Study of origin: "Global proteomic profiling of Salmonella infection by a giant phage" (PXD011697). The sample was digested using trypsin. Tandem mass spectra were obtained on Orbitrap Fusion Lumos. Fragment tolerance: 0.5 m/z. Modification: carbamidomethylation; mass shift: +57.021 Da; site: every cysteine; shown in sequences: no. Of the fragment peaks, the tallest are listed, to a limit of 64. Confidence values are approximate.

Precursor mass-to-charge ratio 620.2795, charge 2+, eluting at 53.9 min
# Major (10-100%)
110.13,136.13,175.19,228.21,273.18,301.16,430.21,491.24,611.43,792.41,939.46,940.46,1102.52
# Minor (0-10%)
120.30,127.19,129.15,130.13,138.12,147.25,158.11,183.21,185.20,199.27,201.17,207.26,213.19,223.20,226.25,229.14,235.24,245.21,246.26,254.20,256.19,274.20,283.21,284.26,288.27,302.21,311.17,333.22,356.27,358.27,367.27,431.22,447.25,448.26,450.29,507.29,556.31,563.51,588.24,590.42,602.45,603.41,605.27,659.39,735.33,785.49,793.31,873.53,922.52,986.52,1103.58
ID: HYFGINW(diox)DR [90%]
Elemental formula: C57H74N16O16; Matched intensity: 64%; Cleavages seen: 5 of 8; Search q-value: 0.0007; Precursor neutral mass: 1238.544 Da; Order not fixed by the main ion series: I5-D8
Peaks accounted for: [(939.46, "y7"), (273.18, "a2"), (301.16, "b2"), (1102.52, "y8"), (792.41, "y6"), (175.19, "y1"), (430.21, "b3-18"), (611.43, "precursor-18^2+"), (136.13, "immonium Y"), (940.46, "y7 isotope"), (491.24, "y3-17"), (1103.58, "y8 isotope"), (448.26, "b3"), (283.21, "b2-18"), (735.33, "y5"), (605.27, "y4-17"), (793.31, "y6 isotope"), (158.11, "y1-17")]